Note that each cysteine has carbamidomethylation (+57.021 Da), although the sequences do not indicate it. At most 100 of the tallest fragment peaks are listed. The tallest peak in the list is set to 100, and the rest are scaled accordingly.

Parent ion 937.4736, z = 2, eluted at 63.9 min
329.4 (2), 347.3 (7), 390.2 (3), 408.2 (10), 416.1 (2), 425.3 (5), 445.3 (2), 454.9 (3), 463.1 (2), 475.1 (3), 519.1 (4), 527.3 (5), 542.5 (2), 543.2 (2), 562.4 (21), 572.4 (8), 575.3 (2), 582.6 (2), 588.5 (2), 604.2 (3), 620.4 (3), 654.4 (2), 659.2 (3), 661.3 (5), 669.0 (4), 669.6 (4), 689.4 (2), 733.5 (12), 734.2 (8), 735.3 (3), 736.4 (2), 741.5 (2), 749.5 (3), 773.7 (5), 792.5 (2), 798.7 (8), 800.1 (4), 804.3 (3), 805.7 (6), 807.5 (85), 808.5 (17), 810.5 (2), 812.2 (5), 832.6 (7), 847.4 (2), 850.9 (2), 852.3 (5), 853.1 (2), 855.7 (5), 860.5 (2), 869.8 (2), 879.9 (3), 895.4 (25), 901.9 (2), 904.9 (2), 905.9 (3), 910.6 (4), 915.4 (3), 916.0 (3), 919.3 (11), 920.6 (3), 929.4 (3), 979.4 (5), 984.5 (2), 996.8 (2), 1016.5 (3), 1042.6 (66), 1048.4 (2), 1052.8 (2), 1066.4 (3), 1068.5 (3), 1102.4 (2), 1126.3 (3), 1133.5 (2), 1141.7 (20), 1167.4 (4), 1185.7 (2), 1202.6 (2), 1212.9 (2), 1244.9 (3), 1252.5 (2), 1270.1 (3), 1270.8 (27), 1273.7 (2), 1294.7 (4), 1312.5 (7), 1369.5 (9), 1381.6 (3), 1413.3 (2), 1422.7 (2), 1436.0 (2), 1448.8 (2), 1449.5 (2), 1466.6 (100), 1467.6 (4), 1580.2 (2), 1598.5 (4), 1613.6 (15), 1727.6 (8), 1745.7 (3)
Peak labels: 347.3 y3, 390.2 b3-H2O, 408.2 b3, 475.1 y4, 562.4 y5, 604.2 b5, 661.3 y6, 733.5 b6, 798.7 y14-H2O^2, 807.5 y14^2, 832.6 b7, 895.4 y8, 979.4 b8, 1042.6 y9, 1066.4 b9, 1141.7 y10, 1270.8 y11, 1294.7 b11-H2O, 1312.5 b11, 1369.5 y12, 1381.6 b12-H2O, 1448.8 y13-H2O, 1466.6 y13, 1467.6 y13 isotope, 1613.6 y14, 1727.6 b15
Matches:
1. YPFPVEVFSFVSQAEK: 99%
Formula: C91H128N18O25
Explained intensity: 67%
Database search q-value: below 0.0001
Protein: Putative aminoacrylate hydrolase RutD like protein (HYQ45_016504, A0A8I2Z6K6)
Protein's organism: Verticillium longisporum
Neutral mass: 1872.933 Da
Stretches of unproven order: Y1-P2, A14-E15

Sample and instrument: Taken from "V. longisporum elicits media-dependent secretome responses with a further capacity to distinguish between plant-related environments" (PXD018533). The sample under study is from Verticillium longisporum. The sample: strain: Vl43; material: culture supernatant (exoproteome); medium: simulated xylem medium; time: 4 days in test medium after 4 days pre-culture. The peptides result from digestion with trypsin. Mass spectrometer LTQ Orbitrap Velos, fragmentation CID. MS2 resolution: low (0.5 m/z tolerance).